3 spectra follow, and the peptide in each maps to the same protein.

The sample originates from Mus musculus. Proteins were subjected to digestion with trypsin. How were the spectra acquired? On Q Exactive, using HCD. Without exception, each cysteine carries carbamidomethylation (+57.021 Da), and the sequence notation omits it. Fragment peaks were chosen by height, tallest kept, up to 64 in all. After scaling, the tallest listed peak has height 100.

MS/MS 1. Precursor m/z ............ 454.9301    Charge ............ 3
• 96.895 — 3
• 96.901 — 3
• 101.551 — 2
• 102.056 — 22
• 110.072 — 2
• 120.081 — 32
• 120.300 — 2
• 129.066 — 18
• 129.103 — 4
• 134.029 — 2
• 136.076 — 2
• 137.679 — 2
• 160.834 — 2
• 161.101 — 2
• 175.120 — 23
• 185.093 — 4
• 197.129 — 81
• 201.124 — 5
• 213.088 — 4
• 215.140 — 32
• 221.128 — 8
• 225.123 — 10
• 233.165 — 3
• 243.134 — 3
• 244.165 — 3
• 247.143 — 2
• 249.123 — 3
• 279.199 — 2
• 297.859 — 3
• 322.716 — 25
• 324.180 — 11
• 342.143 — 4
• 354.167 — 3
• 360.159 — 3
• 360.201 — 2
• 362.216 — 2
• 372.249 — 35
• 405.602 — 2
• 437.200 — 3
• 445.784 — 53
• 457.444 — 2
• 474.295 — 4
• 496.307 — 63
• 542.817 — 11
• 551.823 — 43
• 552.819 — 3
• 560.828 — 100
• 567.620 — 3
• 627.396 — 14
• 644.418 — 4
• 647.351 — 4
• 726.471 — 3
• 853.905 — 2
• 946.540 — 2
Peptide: EIETFVSLLRR
Chance of being right: 0.99
Labelled peaks:
• 96.895 — 3 "none"
• 96.901 — 3 "none"
• 101.551 — 2 "none"
• 102.056 — 22 "a1"
• 110.072 — 2 "none"
• 120.081 — 32 "immonium F"
• 120.300 — 2 "none"
• 129.066 — 18 "none"
• 129.103 — 4 "none"
• 134.029 — 2 "none"
• 136.076 — 2 "none"
• 137.679 — 2 "none"
• 160.834 — 2 "none"
• 161.101 — 2 "none"
• 175.120 — 23 "y1"
• 185.093 — 4 "none"
• 197.129 — 81 "none"
• 201.124 — 5 "int SL"
• 213.088 — 4 "none"
• 215.140 — 32 "a2"
• 221.128 — 8 "int TF-CO"
• 225.123 — 10 "b2-H2O"
• 233.165 — 3 "none"
• 243.134 — 3 "b2"
• 244.165 — 3 "none"
• 247.143 — 2 "int FV"
• 249.123 — 3 "int TF"
• 279.199 — 2 "y4++"
• 297.859 — 3 "none"
• 322.716 — 25 "y5++"
• 324.180 — 11 "none"
• 342.143 — 4 "none"
• 354.167 — 3 "b3-H2O"
• 360.159 — 3 "none"
• 360.201 — 2 "none"
• 362.216 — 2 "none"
• 372.249 — 35 "y6++"
• 405.602 — 2 "none"
• 437.200 — 3 "none"
• 445.784 — 53 "y7++"
• 457.444 — 2 "none"
• 474.295 — 4 "none"
• 496.307 — 63 "y8++"
• 542.817 — 11 "none"
• 551.823 — 43 "y9-H2O++"
• 552.819 — 3 "none"
• 560.828 — 100 "y9++"
• 567.620 — 3 "none"
• 627.396 — 14 "y5-NH3"
• 644.418 — 4 "y5"
• 647.351 — 4 "none"
• 726.471 — 3 "y6-NH3"
• 853.905 — 2 "none"
• 946.540 — 2 "none"

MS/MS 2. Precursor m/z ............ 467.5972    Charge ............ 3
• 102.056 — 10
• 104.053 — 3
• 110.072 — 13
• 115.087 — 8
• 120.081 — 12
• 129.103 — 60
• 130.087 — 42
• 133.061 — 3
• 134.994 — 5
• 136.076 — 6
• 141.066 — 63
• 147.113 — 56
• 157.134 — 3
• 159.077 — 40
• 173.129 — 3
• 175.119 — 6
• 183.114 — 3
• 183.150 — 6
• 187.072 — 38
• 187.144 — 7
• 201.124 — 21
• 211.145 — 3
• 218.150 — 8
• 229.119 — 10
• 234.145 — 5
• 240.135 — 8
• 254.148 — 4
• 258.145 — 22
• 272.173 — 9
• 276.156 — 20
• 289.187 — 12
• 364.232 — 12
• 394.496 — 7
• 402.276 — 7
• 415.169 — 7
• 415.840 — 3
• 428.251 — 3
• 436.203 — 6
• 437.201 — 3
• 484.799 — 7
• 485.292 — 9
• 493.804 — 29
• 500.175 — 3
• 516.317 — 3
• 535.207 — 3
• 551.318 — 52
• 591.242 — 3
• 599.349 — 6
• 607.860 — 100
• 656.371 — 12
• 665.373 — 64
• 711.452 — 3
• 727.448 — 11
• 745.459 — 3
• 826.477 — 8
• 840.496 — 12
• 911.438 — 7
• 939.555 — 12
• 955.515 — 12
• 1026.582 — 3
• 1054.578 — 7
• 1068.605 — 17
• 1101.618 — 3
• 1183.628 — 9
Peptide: ADLDQLRLTVEK
Chance of being right: 0.99
Labelled peaks:
• 102.056 — 10 "immonium E"
• 104.053 — 3 "none"
• 110.072 — 13 "none"
• 115.087 — 8 "none"
• 120.081 — 12 "none"
• 129.103 — 60 "y1-H2O"
• 130.087 — 42 "y1-NH3"
• 133.061 — 3 "none"
• 134.994 — 5 "none"
• 136.076 — 6 "none"
• 141.066 — 63 "none"
• 147.113 — 56 "y1"
• 157.134 — 3 "none"
• 159.077 — 40 "a2"
• 173.129 — 3 "int TV-CO"
• 175.119 — 6 "none"
• 183.114 — 3 "int TV-H2O"
• 183.150 — 6 "none"
• 187.072 — 38 "b2"
• 187.144 — 7 "none"
• 201.124 — 21 "int TV"
• 211.145 — 3 "none"
• 218.150 — 8 "none"
• 229.119 — 10 "int DL"
• 234.145 — 5 "none"
• 240.135 — 8 "none"
• 254.148 — 4 "none"
• 258.145 — 22 "y2-H2O"
• 272.173 — 9 "none"
• 276.156 — 20 "y2"
• 289.187 — 12 "none"
• 364.232 — 12 "y6-H2O++"
• 394.496 — 7 "none"
• 402.276 — 7 "none"
• 415.169 — 7 "none"
• 415.840 — 3 "none"
• 428.251 — 3 "none"
• 436.203 — 6 "none"
• 437.201 — 3 "none"
• 484.799 — 7 "y8-H2O++"
• 485.292 — 9 "y8-NH3++"
• 493.804 — 29 "y8++"
• 500.175 — 3 "none"
• 516.317 — 3 "none"
• 535.207 — 3 "none"
• 551.318 — 52 "y9++"
• 591.242 — 3 "none"
• 599.349 — 6 "y10-NH3++"
• 607.860 — 100 "y10++"
• 656.371 — 12 "y11-H2O++"
• 665.373 — 64 "y11++"
• 711.452 — 3 "none"
• 727.448 — 11 "y6-H2O"
• 745.459 — 3 "y6"
• 826.477 — 8 "none"
• 840.496 — 12 "none"
• 911.438 — 7 "none"
• 939.555 — 12 "none"
• 955.515 — 12 "none"
• 1026.582 — 3 "none"
• 1054.578 — 7 "none"
• 1068.605 — 17 "none"
• 1101.618 — 3 "none"
• 1183.628 — 9 "none"

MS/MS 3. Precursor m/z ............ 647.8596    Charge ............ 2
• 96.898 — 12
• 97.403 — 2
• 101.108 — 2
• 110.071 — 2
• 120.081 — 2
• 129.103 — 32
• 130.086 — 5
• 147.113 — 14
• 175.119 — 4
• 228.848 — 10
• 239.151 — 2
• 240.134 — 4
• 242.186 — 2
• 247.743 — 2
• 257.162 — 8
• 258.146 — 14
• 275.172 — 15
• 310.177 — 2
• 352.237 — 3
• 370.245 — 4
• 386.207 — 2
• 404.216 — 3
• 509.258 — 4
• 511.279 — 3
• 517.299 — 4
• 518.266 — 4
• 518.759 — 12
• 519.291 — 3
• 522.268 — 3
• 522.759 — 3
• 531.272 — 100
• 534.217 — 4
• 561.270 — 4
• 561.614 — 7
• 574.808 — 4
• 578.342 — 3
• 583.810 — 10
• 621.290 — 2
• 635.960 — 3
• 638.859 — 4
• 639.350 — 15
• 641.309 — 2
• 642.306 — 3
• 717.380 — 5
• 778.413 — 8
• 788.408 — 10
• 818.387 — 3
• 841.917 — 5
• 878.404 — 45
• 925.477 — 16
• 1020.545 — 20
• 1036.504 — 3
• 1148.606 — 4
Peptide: KLQHAAELEQK
Chance of being right: 0.99
Labelled peaks:
• 96.898 — 12 "none"
• 97.403 — 2 "none"
• 101.108 — 2 "a1"
• 110.071 — 2 "immonium H"
• 120.081 — 2 "none"
• 129.103 — 32 "y1-H2O"
• 130.086 — 5 "y1-NH3"
• 147.113 — 14 "y1"
• 175.119 — 4 "none"
• 228.848 — 10 "none"
• 239.151 — 2 "none"
• 240.134 — 4 "none"
• 242.186 — 2 "b2"
• 247.743 — 2 "none"
• 257.162 — 8 "y2-H2O"
• 258.146 — 14 "y2-NH3"
• 275.172 — 15 "y2"
• 310.177 — 2 "none"
• 352.237 — 3 "b3-H2O"
• 370.245 — 4 "b3"
• 386.207 — 2 "y3-H2O"
• 404.216 — 3 "y3"
• 509.258 — 4 "none"
• 511.279 — 3 "none"
• 517.299 — 4 "y4"
• 518.266 — 4 "y9-H2O++"
• 518.759 — 12 "y9-NH3++"
• 519.291 — 3 "none"
• 522.268 — 3 "none"
• 522.759 — 3 "none"
• 531.272 — 100 "none"
• 534.217 — 4 "none"
• 561.270 — 4 "none"
• 561.614 — 7 "none"
• 574.808 — 4 "b10++"
• 578.342 — 3 "b5"
• 583.810 — 10 "y10++"
• 621.290 — 2 "none"
• 635.960 — 3 "none"
• 638.859 — 4 "precursor-H2O++"
• 639.350 — 15 "precursor-NH3++"
• 641.309 — 2 "none"
• 642.306 — 3 "none"
• 717.380 — 5 "y6"
• 778.413 — 8 "b7"
• 788.408 — 10 "y7"
• 818.387 — 3 "none"
• 841.917 — 5 "none"
• 878.404 — 45 "none"
• 925.477 — 16 "y8"
• 1020.545 — 20 "b9"
• 1036.504 — 3 "y9-NH3"
• 1148.606 — 4 "b10"

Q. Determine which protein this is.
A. Inositol 1,4,5-trisphosphate-gated calcium channel ITPR2 (Itpr2, Q9Z329).